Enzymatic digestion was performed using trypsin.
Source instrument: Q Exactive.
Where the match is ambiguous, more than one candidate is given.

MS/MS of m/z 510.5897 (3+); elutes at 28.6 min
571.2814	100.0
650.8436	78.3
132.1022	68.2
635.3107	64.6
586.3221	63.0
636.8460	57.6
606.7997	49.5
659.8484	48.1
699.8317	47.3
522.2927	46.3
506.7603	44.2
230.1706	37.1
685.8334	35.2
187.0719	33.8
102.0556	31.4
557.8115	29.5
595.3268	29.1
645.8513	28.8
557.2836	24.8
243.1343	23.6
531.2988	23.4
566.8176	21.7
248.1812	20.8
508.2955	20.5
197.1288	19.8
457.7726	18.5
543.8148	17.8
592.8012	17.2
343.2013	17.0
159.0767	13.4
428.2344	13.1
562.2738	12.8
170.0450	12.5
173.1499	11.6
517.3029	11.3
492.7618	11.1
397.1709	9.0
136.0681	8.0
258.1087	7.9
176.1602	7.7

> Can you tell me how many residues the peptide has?
9 residues.

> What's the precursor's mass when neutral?
Mass (neutral) 1528.747 Da, computed as (m/z − 1.00728) × 3.

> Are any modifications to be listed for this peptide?
Yes, the peptide has a TMT 6/10/11-plex tag on the N-terminus, phosphorylation on S1 and a TMT 6/10/11-plex tag on K4.

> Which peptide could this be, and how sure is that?
(+229.16)-S(+79.97)EEK(+229.16)EAGEI
Estimated probability: 99%

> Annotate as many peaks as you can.
y1 (132.1022), b1 (397.1709), b4++ (506.7603), b5++ (571.2814), b6++ (606.7997), b7++ (635.3107), b8++ (699.8317), y2-H2O (243.1343), b2-H3PO4 (428.2344), b4-H3PO4++ (457.7726), b5-H3PO4++ (522.2927), b5-H2O++ (562.2738), b6-H3PO4++ (557.8115), b7-H3PO4++ (586.3221), b8-H3PO4++ (650.8436), internal-GE-CO (159.0767), internal-GE (187.0719), internal-EAG (258.1087), immonium E (102.0556), tag ion (230.1706)

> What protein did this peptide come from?
Putative RNA-binding protein Luc7-like 1 (LUC7L, Q9NQ29), residues 363 to 371.

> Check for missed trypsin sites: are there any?
1 skipped, after K4.